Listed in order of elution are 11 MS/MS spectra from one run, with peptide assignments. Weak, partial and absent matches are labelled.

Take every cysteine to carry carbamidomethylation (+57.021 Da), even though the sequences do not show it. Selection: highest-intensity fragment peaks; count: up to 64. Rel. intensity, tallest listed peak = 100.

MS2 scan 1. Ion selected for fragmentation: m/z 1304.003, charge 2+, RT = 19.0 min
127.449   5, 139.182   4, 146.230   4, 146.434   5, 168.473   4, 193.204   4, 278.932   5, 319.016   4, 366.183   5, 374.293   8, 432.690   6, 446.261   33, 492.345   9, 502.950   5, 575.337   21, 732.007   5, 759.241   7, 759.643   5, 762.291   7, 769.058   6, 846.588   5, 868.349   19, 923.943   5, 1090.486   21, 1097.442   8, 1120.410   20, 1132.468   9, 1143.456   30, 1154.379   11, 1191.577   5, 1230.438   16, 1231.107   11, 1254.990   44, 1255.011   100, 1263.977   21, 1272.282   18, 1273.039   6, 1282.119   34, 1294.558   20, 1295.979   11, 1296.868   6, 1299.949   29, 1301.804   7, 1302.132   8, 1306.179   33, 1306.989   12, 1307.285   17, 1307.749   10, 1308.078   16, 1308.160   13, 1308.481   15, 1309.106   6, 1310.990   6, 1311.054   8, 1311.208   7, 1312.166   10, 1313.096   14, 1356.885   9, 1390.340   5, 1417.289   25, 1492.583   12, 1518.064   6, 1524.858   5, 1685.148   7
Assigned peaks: [(446.261, "y4"), (1230.438, "y10"), (1090.486, "b9"), (1492.583, "b13"), (1132.468, "y10-H3PO4"), (1255.011, "precursor-H3PO4 2+")]
What it could be:
#1 WDEQTSNTKGDDDEES(ph)DEEAVK 60%

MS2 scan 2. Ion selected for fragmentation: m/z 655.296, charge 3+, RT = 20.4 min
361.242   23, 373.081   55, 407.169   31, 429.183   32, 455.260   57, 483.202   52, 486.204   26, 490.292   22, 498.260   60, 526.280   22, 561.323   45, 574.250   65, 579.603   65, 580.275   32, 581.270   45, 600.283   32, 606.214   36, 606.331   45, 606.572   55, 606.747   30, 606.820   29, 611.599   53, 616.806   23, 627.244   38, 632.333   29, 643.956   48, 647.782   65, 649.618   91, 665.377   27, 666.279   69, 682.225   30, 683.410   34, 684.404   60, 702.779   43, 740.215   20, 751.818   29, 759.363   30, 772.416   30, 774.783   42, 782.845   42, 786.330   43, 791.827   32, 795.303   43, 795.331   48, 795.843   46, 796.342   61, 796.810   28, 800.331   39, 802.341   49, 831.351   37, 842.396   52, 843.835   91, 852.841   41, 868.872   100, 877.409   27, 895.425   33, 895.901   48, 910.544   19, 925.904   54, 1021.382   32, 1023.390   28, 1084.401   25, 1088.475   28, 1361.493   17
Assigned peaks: [(361.242, "y3"), (490.292, "y4"), (561.323, "y5"), (751.818, "y12 2+"), (795.331, "y13 2+"), (868.872, "y14 2+"), (925.904, "y15 2+"), (852.841, "b14 2+"), (786.330, "y13-H2O 2+"), (877.409, "b8-NH3"), (843.835, "b14-H2O 2+"), (649.618, "precursor-NH3 3+")]
What it could be:
#1 LNFSHGTHEY(ph)HAETIK 99%
Intensity explained: 23%
From protein: Pyruvate kinase PKM (PKM, P14618)
Order not shown by the fragments: H5-H11, I15-K16

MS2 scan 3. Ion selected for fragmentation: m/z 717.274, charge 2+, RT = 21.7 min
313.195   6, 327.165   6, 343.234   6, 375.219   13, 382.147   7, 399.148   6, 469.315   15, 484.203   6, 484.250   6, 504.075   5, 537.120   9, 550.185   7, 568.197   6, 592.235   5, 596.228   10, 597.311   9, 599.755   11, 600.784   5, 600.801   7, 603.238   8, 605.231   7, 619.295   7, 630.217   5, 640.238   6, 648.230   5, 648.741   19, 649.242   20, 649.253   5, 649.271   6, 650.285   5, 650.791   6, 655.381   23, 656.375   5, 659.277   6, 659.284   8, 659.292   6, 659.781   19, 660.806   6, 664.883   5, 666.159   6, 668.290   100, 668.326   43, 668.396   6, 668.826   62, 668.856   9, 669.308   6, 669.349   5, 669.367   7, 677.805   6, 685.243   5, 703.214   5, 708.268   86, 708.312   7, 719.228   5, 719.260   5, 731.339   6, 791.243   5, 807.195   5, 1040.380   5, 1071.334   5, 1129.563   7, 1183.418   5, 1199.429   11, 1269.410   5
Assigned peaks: [(375.219, "y3"), (731.339, "y5"), (1199.429, "y9"), (648.741, "y10 2+"), (703.214, "b6"), (599.755, "y10-H3PO4 2+"), (640.238, "y10-NH3 2+"), (605.231, "b6-H3PO4"), (1269.410, "b10-H2O"), (668.290, "precursor-H3PO4 2+"), (708.268, "precursor-H2O 2+"), (399.148, "internal PDAD"), (649.242, "y10 2+ isotope")]
What it could be:
#1 HPDADS(ph)LY(ph)VEK 90%
Intensity explained: 40%
From protein: Tyrosine--tRNA ligase, cytoplasmic (YARS1, P54577)
Order not shown by the fragments: D3-S6, L7-Y8, V9-K11

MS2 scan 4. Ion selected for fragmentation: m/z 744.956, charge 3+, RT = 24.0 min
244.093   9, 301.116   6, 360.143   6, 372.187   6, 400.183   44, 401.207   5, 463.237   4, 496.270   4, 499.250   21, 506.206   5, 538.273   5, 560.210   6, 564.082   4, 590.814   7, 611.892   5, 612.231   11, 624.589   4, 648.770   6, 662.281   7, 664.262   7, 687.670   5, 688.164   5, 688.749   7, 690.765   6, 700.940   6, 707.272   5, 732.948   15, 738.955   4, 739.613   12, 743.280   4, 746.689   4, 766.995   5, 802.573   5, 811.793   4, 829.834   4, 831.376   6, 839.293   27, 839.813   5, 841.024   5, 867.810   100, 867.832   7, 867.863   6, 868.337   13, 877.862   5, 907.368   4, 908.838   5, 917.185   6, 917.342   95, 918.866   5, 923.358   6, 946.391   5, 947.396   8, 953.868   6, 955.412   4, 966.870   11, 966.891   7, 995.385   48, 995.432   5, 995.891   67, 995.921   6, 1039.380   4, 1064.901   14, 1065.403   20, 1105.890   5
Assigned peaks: [(688.749, "y9 2+"), (839.293, "y12 2+"), (867.810, "y13 2+"), (917.342, "y14 2+"), (966.870, "y15 2+"), (995.385, "y16 2+"), (244.093, "b2"), (301.116, "b3"), (400.183, "b4"), (499.250, "b5"), (908.838, "y14-NH3 2+"), (372.187, "a4"), (738.955, "precursor-H2O 3+"), (995.891, "y16 2+ isotope")]
What it could be:
#1 NEGVVGGEDY(ph)EEVDRY(ph)SR 70%
#2 NEGVVGGEDYEEVDRY(ph)S(ph)R 10%
#3 NEGVVGGEDY(ph)EEVDRYS(ph)R 10%
The fragments leave the site open.
From protein: E3 ubiquitin-protein ligase ZNF598 (ZNF598, Q86UK7)

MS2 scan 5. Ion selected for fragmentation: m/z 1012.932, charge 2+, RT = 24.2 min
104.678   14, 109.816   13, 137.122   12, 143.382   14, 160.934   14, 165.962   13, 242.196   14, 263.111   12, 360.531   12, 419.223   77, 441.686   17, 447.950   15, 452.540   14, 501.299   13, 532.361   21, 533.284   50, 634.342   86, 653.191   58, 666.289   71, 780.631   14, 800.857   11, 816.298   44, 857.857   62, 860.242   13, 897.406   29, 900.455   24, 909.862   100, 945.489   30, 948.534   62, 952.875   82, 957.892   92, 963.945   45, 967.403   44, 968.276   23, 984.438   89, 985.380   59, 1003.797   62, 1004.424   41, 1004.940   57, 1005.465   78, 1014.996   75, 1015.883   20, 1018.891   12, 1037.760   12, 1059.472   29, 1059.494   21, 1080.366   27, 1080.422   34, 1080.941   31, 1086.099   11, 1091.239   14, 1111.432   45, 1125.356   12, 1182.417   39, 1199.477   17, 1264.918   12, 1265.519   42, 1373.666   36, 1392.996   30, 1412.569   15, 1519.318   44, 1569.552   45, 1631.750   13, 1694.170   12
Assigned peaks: [(533.284, "y5"), (634.342, "y6"), (945.489, "y9"), (653.191, "b5"), (1080.366, "b9"), (963.945, "precursor-H3PO4 2+"), (1004.424, "precursor-NH3 2+")]
What it could be:
#1 IPCDS(ph)PQSDPVDTPTSTK 45%
#2 IPCDSPQS(ph)DPVDTPTSTK 15%
The fragments leave the site open.

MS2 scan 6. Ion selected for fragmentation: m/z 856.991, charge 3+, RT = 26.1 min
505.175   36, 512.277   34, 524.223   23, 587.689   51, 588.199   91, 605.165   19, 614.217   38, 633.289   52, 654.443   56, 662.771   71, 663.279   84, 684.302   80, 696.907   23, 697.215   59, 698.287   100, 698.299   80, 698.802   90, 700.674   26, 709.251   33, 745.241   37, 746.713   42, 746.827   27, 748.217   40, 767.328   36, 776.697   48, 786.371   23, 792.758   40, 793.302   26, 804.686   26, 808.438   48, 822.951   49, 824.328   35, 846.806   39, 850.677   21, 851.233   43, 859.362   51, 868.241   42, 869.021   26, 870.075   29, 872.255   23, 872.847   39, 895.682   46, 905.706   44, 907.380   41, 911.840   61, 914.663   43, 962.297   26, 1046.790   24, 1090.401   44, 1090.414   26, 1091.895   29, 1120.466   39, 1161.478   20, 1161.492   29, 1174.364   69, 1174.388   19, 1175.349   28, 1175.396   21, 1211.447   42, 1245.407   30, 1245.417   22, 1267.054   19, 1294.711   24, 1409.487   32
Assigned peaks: [(505.175, "y3"), (962.297, "y6"), (1174.364, "y8"), (587.689, "y8 2+"), (1245.407, "y9"), (786.371, "b6"), (1161.478, "b9"), (662.771, "b10 2+"), (698.299, "b11 2+"), (746.827, "b12 2+"), (1090.414, "b17 2+"), (824.328, "precursor-H3PO4 3+"), (698.802, "b11 2+ isotope")]
What it could be:
#1 KRDQEEEMDYAPDDVY(ph)DY(ph)K 90%
Intensity explained: 22%
From protein: RNA polymerase II-associated factor 1 homolog (PAF1, Q8N7H5)
Order not shown by the fragments: K1-E6, E7-D9, D14-Y16, Y18-K19

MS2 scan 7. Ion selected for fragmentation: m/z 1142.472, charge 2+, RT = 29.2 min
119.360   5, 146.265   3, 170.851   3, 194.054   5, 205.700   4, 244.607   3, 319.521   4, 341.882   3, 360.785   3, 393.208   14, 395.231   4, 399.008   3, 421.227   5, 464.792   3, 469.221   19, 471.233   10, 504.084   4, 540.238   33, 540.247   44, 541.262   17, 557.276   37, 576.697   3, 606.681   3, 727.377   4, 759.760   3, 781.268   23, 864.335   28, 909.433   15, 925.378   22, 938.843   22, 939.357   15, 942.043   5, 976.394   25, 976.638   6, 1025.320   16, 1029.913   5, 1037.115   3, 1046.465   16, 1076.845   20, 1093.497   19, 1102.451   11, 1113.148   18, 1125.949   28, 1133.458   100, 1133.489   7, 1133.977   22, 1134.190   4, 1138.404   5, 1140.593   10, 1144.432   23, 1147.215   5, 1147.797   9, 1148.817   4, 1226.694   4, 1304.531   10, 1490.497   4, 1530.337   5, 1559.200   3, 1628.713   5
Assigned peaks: [(781.268, "y6"), (1025.320, "y8"), (1138.404, "y9"), (864.335, "y15 2+"), (1029.913, "y18 2+"), (557.276, "b5"), (393.208, "b4-NH3"), (540.247, "b5-NH3"), (1093.497, "precursor-H3PO4 2+"), (1133.458, "precursor-H2O 2+"), (1133.977, "precursor-NH3 2+")]
What it could be:
#1 QPAIM(ox)PGQSYGLEDGSCSY(ph)K 60%
#2 QPAIM(ox)PGQSYGLEDGSCS(ph)YK 20%
#3 QPAIM(ox)PGQSYGLEDGS(ph)CSYK 10%
The fragments leave the site open.
From protein: Heterogeneous nuclear ribonucleoprotein L (HNRNPL, P14866)

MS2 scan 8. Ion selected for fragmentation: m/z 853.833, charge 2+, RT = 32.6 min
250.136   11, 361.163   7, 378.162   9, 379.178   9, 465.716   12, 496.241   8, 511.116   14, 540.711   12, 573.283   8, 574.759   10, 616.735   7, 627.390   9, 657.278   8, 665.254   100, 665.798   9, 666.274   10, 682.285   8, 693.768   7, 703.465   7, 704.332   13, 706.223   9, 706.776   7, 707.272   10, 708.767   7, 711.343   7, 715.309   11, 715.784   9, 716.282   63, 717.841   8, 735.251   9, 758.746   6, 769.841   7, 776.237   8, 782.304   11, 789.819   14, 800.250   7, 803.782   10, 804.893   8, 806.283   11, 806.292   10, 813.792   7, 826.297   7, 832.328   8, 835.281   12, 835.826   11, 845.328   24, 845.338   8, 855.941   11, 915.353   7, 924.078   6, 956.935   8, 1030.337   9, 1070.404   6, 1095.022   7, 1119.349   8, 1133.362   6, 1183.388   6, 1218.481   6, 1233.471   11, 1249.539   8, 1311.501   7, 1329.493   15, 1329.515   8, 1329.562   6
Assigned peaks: [(496.241, "y4"), (711.343, "y6"), (616.735, "y9 2+"), (1329.493, "y10"), (665.254, "y10 2+"), (715.784, "y11 2+"), (378.162, "b3"), (1311.501, "y10-H2O"), (706.776, "y11-H2O 2+"), (707.272, "y11-NH3 2+"), (845.328, "precursor-NH3 2+")]
What it could be:
#1 EFTPY(ph)DYSQSDFK 60%
#2 EFTPYDY(ph)SQSDFK 25%
The fragments leave the site open.
From protein: Exosome complex component 10 (EXOSC10, Q01780)

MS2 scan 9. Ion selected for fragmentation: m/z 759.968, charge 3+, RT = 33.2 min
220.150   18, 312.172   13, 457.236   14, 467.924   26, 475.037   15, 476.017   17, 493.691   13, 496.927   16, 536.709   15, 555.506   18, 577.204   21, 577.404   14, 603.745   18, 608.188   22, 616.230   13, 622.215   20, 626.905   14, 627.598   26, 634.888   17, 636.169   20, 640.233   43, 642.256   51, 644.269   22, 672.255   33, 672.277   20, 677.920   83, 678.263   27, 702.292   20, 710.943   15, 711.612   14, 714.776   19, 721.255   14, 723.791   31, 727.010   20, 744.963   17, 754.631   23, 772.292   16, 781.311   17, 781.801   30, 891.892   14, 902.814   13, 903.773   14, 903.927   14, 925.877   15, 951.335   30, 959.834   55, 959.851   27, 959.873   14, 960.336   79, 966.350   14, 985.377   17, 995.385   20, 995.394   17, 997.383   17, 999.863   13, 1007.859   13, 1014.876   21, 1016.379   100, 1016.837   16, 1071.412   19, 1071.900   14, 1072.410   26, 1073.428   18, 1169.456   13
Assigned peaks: [(985.377, "y7"), (1072.410, "y8"), (536.709, "y8 2+"), (642.256, "y10 2+"), (723.791, "y11 2+"), (781.311, "y12 2+"), (902.814, "y13 2+"), (959.834, "y14 2+"), (1016.379, "y15 2+"), (677.920, "y15 3+"), (710.943, "y16 3+"), (995.394, "b7"), (714.776, "y11-H2O 2+"), (772.292, "y12-H2O 2+"), (951.335, "y14-NH3 2+"), (1007.859, "y15-NH3 2+"), (636.169, "internal NY(ph)DY"), (960.336, "y14 2+ isotope")]
What it could be:
#1 FVINY(ph)DYPNSSEDY(ph)VHR 90%
#2 FVINYDY(ph)PNSSEDY(ph)VHR 10%
The fragments leave the site open.
Intensity explained: 42%
From protein: Probable ATP-dependent RNA helicase DDX17 (DDX17, Q92841)
Order not shown by the fragments: P8-N9, S11-R17

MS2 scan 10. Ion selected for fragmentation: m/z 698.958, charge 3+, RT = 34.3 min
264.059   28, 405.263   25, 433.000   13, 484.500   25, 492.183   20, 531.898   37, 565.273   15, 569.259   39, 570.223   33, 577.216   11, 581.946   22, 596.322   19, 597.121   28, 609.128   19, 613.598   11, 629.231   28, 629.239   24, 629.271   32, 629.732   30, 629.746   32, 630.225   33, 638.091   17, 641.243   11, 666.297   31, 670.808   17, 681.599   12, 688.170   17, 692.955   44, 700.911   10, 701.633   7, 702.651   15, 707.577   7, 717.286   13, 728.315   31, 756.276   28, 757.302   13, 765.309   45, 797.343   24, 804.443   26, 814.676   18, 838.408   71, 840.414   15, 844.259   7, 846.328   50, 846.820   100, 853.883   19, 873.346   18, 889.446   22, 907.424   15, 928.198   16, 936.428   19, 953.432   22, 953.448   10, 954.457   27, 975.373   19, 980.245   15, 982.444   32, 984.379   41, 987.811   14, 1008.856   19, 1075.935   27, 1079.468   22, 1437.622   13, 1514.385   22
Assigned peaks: [(838.408, "y7"), (953.432, "y8"), (641.243, "b4"), (756.276, "b5"), (629.231, "b9 2+"), (846.328, "b13 2+"), (666.297, "precursor-H3PO4 3+"), (692.955, "precursor-H2O 3+"), (629.732, "b9 2+ isotope")]
What it could be:
#1 Y(ph)FLHDDRDDGVDYWAK 90%
Intensity explained: 20%
From protein: Bcl-2-associated transcription factor 1 (BCLAF1, Q9NYF8)
Order not shown by the fragments: Y1-H4, D6-D8, G10-Y13, W14-K16

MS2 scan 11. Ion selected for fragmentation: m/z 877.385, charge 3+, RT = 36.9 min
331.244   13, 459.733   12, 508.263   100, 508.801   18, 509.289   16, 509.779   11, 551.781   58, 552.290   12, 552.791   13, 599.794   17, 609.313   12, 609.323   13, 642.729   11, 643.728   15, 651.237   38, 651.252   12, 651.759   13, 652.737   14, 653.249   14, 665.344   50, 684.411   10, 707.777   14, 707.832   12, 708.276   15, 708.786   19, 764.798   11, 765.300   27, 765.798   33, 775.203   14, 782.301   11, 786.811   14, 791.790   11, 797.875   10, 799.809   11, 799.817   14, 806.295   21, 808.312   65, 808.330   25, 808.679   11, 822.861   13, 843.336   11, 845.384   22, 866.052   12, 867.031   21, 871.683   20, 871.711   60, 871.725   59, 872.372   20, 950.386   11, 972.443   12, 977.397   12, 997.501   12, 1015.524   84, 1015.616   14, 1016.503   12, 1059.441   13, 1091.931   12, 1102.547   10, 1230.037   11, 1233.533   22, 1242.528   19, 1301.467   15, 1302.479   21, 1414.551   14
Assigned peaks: [(459.733, "y8 2+"), (1015.524, "y9"), (508.263, "y9 2+"), (1102.547, "y10"), (551.781, "y10 2+"), (665.344, "y12 2+"), (872.372, "b7"), (1301.467, "b10"), (651.237, "b10 2+"), (1414.551, "b11"), (707.777, "b11 2+"), (764.798, "b12 2+"), (808.312, "b13 2+"), (1242.528, "b21 2+"), (997.501, "y9-H2O"), (599.794, "y11-H2O 2+"), (642.729, "b10-NH3 2+"), (799.809, "b13-NH3 2+"), (1233.533, "b21-H2O 2+"), (871.711, "precursor-NH3 3+"), (708.276, "b11 2+ isotope"), (1302.479, "b10 isotope")]
What it could be:
#1 RLEENDDDAY(ph)LNSPWADNTALK 90%
Intensity explained: 51%
From protein: Cilia- and flagella-associated protein 298 (CFAP298, P57076)
Order not shown by the fragments: R1-D7, D8-Y10, W15-L21

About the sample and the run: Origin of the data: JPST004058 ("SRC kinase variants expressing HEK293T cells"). Derived from Homo sapiens. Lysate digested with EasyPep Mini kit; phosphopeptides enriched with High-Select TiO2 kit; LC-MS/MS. The sample: strain: HEK293T; material: cell lysate; extract: TiO2 phosphopeptide enrichment. Enzyme used for proteolysis: trypsin.